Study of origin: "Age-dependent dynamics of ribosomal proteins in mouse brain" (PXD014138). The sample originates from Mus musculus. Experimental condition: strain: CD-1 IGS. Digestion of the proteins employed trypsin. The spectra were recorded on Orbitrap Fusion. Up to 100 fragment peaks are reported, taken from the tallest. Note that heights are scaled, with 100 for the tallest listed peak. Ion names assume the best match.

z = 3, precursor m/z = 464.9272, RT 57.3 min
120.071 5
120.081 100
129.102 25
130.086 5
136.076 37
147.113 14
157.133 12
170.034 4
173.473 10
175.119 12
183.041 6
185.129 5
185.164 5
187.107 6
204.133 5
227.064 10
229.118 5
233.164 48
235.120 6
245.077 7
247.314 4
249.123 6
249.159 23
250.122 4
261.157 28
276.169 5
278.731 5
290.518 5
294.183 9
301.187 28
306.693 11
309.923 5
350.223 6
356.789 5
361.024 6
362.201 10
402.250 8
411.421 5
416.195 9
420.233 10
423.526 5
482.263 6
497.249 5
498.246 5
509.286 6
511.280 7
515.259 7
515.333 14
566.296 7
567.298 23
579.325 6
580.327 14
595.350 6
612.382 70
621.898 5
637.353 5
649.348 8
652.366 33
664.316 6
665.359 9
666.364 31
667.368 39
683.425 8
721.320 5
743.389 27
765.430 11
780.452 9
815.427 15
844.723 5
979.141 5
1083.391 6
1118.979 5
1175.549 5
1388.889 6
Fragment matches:
m/z 147.113: y1
m/z 204.133: y2
m/z 301.187: y3
m/z 276.169: y5++
m/z 765.430: y7
m/z 416.195: b3
m/z 515.259: b4
m/z 743.389: b6
m/z 130.086: y1-NH3
m/z 187.107: y2-NH3
m/z 420.233: y4-H2O
m/z 497.249: b4-H2O
m/z 498.246: b4-NH3
m/z 129.102: a1
Assignment: [Formyl]-KQMVIDVLHPGK
Confidence in the match: 0.40
Could also be: K[Formyl]QMVIDVLHPGK, probability 0.35